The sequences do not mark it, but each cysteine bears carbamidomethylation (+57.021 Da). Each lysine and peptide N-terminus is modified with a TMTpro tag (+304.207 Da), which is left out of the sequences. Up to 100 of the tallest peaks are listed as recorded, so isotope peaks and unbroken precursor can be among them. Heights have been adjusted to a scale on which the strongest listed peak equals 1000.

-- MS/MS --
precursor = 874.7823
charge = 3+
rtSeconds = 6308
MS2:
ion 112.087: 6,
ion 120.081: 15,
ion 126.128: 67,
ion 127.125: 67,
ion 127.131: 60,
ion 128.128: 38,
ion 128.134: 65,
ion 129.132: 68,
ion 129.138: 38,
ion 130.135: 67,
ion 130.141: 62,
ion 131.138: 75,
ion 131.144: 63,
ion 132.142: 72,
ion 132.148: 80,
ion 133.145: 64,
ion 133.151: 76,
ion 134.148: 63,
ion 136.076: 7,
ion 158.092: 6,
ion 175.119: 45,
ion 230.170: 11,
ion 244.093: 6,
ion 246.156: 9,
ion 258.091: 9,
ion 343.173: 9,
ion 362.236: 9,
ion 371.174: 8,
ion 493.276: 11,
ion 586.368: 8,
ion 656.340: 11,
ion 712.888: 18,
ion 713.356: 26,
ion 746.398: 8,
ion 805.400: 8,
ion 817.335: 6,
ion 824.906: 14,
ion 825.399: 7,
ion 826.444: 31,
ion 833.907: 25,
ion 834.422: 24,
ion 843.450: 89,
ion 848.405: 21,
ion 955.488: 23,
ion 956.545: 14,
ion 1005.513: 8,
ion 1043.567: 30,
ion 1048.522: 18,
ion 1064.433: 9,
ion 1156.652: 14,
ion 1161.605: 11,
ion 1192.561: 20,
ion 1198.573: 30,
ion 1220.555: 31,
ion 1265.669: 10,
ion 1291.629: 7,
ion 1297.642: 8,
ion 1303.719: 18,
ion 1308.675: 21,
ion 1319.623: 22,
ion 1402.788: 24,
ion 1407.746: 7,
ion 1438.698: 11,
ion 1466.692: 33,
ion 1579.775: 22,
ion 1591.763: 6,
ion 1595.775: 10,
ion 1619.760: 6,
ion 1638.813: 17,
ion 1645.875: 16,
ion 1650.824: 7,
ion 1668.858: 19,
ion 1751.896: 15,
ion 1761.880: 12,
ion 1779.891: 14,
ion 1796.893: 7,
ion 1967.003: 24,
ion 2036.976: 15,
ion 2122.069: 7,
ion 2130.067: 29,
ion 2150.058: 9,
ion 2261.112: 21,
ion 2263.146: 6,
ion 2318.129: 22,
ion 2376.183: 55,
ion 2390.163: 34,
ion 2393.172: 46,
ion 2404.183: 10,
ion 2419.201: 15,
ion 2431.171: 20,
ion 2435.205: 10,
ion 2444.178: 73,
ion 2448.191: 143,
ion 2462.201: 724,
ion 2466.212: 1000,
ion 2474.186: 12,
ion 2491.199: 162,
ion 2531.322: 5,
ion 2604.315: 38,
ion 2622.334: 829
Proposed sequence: GMYGIENEVFLSLPCILNAR with a sodium ion in place of a proton (+21.982 Da) (unlocalised) [0.90]
Neutral mass: 2621.325 Da
Peak assignments: 175.12 y_1; 246.16 y_2; 586.37 y_5; 746.40 y_6; 843.45 y_7; 1043.57 y_9; 1156.65 y_10; 1303.72 y_11; 1402.79 y_12; 1796.89 y_15; 1967.00 y_17; 2130.07 y_18; 2261.11 y_19; 362.24 b_1; 493.28 b_2; 656.34 b_3; 713.36 b_4; 826.44 b_5; 955.49 b_6; 1220.56 b_8; 1319.62 b_9; 1466.69 b_10; 1579.78 b_11; 1779.89 b_13; 2036.98 b_15; 2150.06 b_16; 2263.15 b_17; 158.09 y_1-NH3; 343.17 y_3-NH3; 1650.82 y_14-NH3; 1761.88 b_13-H2O; 1192.56 a_8; 1291.63 a_9; 1438.70 a_10; 1751.90 a_13; 2122.07 a_16; 2622.33 precursor; 112.09 imm. R-NH3; 120.08 imm. F; 136.08 imm. Y; 126.13 reporter ion; 127.13 reporter ion; 127.13 reporter ion; 128.13 reporter ion; 128.13 reporter ion; 129.13 reporter ion; 129.14 reporter ion; 130.14 reporter ion; 130.14 reporter ion; 131.14 reporter ion; 131.14 reporter ion; 132.14 reporter ion; 132.15 reporter ion; 133.15 reporter ion; 133.15 reporter ion; 134.15 reporter ion

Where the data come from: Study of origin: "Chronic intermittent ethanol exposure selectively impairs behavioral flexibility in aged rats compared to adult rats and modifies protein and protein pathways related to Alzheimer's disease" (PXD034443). Biological source: Rattus norvegicus. The sample: material: hippocampus; time: young adult (8 weeks old at start); tmt mix: ethanol gavage and water gavage rats; fraction: 13. Protease for the digest: trypsin. Recorded on Q Exactive HF.